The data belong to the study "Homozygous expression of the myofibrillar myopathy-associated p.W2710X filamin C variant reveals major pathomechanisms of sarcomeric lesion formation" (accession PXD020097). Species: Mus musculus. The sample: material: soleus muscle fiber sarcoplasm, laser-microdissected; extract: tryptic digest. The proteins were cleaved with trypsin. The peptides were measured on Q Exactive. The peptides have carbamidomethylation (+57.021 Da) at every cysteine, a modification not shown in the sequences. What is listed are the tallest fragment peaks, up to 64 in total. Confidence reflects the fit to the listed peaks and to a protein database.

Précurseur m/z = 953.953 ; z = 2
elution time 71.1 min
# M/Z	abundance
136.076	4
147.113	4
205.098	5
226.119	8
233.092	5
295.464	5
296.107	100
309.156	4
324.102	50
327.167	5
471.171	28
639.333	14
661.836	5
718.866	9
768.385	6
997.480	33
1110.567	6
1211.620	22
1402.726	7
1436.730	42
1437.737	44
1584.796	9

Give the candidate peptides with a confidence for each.
CYFPQTITQEYESIK [0.99]

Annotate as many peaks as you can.
- 136.08: imm Y
- 147.11: y1
- 226.12: PQ internal
- 296.11: a2
- 309.16: PQT-H2O internal
- 324.10: b2
- 327.17: PQT internal
- 471.17: b3
- 639.33: y5
- 661.84: y11-NH3²⁺
- 718.87: y12²⁺
- 768.39: y6
- 997.48: y8
- 1110.57: y9
- 1211.62: y10
- 1436.73: y12
- 1437.74: y12 iso1

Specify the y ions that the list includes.
y1, y5, y6, y8, y9, y10 and y12.